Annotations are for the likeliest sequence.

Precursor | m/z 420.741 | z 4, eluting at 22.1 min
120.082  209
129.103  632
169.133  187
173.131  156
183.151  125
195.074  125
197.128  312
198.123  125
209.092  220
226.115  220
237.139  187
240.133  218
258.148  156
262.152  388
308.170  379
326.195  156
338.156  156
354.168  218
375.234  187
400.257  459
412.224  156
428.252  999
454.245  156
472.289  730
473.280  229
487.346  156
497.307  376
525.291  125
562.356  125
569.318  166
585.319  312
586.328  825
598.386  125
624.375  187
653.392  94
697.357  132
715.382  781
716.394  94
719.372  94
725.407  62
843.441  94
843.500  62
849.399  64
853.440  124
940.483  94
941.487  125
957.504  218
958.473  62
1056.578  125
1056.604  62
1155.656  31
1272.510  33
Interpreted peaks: y2 = 262.152, y3 = 375.234, y4 = 472.289, y5 = 586.328, y6 = 715.382, y8 = 957.504, y9 = 1056.578, y10 = 1155.656, b2 = 258.148, b4 = 428.252, b6 = 624.375, y6-H2O = 697.357, y8-NH3 = 940.483, y10-H2O++ = 569.318, b2-H2O = 240.133, a4 = 400.257, int(PV-CO) = 169.133, int(PV) = 197.128
Call: KEGLPVVNKENPISR [confident, 99%]
Mods: none | Chemical formula: C73H126N22O23 | Theoretical neutral mass: 1678.9366 Da | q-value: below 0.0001 | Neutral mass: 1678.935 Da

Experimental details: Sample species: Oryctolagus cuniculus cuniculus. Sample details: strain: paternal line R; material: spermatozoa. The protease here was trypsin. Instrument | TripleTOF 5600.